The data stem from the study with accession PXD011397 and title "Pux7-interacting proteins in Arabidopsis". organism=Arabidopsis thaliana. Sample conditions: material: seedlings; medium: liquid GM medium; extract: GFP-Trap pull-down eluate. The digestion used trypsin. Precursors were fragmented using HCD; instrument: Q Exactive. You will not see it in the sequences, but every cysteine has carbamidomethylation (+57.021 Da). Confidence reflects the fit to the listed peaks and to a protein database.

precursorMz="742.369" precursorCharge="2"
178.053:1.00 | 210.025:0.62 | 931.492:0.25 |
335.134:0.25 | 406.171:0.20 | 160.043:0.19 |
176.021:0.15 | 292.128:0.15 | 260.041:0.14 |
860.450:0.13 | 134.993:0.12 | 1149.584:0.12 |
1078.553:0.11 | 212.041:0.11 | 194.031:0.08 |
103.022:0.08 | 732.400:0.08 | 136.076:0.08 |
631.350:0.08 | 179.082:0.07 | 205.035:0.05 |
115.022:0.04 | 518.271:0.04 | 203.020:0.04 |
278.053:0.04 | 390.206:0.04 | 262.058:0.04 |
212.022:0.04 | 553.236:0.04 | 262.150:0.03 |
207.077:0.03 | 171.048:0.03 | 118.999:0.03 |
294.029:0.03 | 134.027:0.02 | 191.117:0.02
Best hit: [Carbamyl]-YQAFAQTLQQSR
Confidence: probable
Mods: carbamylation on the N-terminus; Calculated monoisotopic mass: 1482.7215 Da; Matched intensity: 34%; Cleavages seen: 10 of 11; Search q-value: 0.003
What each peak is: 136.076 is imm Y, 179.082 is a1, 207.077 is b1, 262.150 is y2, 335.134 is b2, 390.206 is y3, 406.171 is b3, 518.271 is y4, 553.236 is b4, 631.350 is y5, 732.400 is y6, 860.450 is y7, 931.492 is y8, 1078.553 is y9, 1149.584 is y10